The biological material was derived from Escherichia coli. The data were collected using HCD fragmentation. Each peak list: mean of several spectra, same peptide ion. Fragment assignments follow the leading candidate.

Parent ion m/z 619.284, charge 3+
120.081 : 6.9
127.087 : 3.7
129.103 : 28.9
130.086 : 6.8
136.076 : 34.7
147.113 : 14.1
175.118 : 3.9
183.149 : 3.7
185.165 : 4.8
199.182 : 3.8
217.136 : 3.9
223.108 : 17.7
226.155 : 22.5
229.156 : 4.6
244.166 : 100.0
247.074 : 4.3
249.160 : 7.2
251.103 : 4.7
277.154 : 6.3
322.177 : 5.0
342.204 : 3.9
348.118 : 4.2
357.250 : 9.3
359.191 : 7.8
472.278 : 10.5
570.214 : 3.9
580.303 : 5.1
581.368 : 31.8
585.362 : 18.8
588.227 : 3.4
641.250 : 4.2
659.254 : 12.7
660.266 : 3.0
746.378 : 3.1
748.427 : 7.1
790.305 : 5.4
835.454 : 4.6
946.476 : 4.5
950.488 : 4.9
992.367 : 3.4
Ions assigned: y1 +K 147.113, y2 +P 244.166, y3 +D 359.191, y4 +I 472.278, y5 +L 585.362, y6 +Y 748.427, y7 +S 835.454, y8 +D 950.488, y1-H2O 129.103, y1-NH3 130.086, y2-H2O 226.155, internal-SY-CO 223.108, internal-MD 247.074, internal-YL-CO 249.160, internal-SY 251.103, internal-YL 277.154, internal-LID 342.204, Y immonium 136.076
Best match: C[Carbamidomethyl]PKC[Carbamidomethyl]GTAMDSYLIDPK (prob. 99%)
Calculated mass: 1854.8314 Da; Taxon: Escherichia coli; Stretches of unproven order: C1-M8